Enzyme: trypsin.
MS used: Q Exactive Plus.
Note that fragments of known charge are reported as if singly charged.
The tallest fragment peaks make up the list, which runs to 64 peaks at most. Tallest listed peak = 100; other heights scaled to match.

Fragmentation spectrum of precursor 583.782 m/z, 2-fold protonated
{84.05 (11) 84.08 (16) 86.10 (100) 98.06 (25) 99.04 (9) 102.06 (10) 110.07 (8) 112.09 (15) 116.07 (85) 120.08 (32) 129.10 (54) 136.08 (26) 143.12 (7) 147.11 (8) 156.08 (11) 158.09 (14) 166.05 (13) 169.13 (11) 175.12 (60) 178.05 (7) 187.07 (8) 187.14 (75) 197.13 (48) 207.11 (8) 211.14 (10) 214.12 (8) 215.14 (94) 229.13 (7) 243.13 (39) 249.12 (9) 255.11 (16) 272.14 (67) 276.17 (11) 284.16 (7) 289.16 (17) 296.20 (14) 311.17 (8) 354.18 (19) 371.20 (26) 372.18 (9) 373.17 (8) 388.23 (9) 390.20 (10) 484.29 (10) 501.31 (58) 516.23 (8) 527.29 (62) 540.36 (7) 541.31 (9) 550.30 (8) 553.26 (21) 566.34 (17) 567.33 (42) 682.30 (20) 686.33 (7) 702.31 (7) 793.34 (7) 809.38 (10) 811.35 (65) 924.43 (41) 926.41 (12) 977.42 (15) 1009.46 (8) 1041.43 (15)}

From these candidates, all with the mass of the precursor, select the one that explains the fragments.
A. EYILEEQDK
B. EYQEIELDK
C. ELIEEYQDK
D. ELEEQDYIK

Answer: C
The b and y ion matches total 2 for A, 1 for B, 7 for C and 4 for D.

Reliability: 99%
Assignments: 147.11 y(1); 390.20 y(3); 553.26 y(4); 682.30 y(5); 811.35 y(6); 924.43 y(7); 243.13 b(2); 129.10 y(1)-H2O; 372.18 y(3)-H2O; 373.17 y(3)-NH3; 793.34 y(6)-H2O; 102.06 a(1); 215.14 a(2); 84.05 imm(E-H2O); 84.08 imm(K-NH3); 86.10 imm(L/I); 136.08 imm(Y)